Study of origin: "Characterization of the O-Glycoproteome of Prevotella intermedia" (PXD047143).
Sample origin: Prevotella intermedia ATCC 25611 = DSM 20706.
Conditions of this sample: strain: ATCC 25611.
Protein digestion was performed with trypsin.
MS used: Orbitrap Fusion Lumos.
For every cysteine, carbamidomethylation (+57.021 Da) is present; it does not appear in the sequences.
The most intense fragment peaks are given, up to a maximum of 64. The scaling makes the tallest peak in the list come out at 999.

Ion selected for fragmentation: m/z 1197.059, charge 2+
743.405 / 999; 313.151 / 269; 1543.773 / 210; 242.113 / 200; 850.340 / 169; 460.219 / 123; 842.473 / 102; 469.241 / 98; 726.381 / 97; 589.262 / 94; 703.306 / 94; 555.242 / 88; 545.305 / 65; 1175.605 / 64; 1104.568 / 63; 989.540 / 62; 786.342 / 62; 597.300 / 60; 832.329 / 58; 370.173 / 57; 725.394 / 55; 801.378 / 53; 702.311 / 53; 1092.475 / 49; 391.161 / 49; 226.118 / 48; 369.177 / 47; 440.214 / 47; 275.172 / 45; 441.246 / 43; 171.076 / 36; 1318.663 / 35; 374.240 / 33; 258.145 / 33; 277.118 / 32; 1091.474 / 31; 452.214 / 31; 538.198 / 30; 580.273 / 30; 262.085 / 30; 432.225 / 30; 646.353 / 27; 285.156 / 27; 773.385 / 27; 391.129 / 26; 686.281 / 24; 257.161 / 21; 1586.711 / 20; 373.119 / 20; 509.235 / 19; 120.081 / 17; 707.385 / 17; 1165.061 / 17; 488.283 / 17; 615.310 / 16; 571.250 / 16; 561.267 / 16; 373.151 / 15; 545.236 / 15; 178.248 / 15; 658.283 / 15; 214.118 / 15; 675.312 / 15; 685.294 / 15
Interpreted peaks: 120.081 (immonium F); 171.076 (b2); 214.118 (a3); 226.118 (int. PQ); 242.113 (b3); 257.161 (y2-H2O); 258.145 (y2-NH3); 275.172 (y2); 277.118 (int. FE); 370.173 (int. PTGN); 373.151 (int. FEN-H2O); 374.240 (y3); 391.161 (int. FEN); 469.241 (int. PTGNV); 488.283 (y4); 545.305 (y5); 597.300 (int. PTGNVQ); 646.353 (y6); 725.394 (y7-H2O); 726.381 (y7-NH3); 743.405 (y7); 842.473 (y8); 989.540 (y9); 1104.568 (y10); 1175.605 (y11)
Peptide matches: {"[Delta:H(2)C(2)]-SGATFENMPQEADFVPTGNVQK": "90%"}
Cleavages seen: 12 of 21
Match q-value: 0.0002
Measured neutral mass: 2392.103 Da
Residues whose order the peaks leave open: S1-G2, T4-E11, Q21-K22